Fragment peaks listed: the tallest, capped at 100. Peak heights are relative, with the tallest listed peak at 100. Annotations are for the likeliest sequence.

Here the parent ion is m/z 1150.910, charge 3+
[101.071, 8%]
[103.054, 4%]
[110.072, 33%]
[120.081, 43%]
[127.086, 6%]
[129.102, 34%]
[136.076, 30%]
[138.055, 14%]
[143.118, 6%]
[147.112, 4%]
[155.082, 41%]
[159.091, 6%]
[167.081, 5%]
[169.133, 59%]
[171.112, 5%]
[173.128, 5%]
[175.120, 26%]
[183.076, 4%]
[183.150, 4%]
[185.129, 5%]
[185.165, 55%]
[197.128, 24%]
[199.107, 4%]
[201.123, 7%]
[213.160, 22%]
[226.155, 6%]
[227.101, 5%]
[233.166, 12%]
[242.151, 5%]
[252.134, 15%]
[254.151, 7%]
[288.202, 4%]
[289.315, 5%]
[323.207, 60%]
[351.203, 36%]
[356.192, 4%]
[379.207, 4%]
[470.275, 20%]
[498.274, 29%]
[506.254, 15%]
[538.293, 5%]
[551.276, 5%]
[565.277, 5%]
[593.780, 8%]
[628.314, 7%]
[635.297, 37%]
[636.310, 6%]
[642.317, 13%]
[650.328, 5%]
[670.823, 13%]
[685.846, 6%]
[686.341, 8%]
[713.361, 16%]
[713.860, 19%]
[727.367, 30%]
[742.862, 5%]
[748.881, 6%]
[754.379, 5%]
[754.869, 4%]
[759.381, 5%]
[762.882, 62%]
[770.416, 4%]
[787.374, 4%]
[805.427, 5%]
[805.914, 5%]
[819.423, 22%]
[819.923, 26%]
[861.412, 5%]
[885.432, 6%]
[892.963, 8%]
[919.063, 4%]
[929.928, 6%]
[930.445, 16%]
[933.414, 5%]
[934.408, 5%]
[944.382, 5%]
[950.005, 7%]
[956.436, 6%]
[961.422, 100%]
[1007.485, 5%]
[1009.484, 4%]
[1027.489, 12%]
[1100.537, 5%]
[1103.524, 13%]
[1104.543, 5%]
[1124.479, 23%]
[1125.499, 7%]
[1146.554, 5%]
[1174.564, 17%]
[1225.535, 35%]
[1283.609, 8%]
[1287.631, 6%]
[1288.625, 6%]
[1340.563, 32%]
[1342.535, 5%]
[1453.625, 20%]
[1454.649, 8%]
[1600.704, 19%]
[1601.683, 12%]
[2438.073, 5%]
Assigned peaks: 175.120: y(1), 506.254: y(4), 635.297: y(5), 961.422: y(8), 1124.479: y(9), 1225.535: y(10), 1340.563: y(11), 1453.625: y(12), 1600.704: y(13), 213.160: b(2), 944.382: y(8)-17, 185.165: a(2), 242.151: internal-GLA, 252.134: internal-PGP, 254.151: internal-VPG, 351.203: internal-VPGP, 379.207: internal-HGLA, 110.072: imm H, 120.081: imm F, 136.076: imm Y
Leading candidate: LVPGPVFGSKDNFHGLAIFLDTYPNDETTER at M+1 - fair, 75%; alternatively LVPGPVFGSKDN[Deamidated]FHGLAIFLDTYPNDETTER - speculative, 15%
The extra dalton could be deamidation or an isotope peak.
Protein match: Vesicular integral-membrane protein VIP36 (LMAN2, Q12907) | Location: 142-172 | Protein's organism: Homo sapiens | Precursor neutral mass: 3449.708 Da (M+1 peak)

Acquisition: Species of origin: Homo sapiens. Recorded for this sample: material: primary fibroblasts; treatment: untreated control; extract: cytoplasmic fraction; method: LC-MS/MS data-dependent, Q Exactive, label-free. Proteins were cut into peptides with trypsin. Fragmentation type: HCD.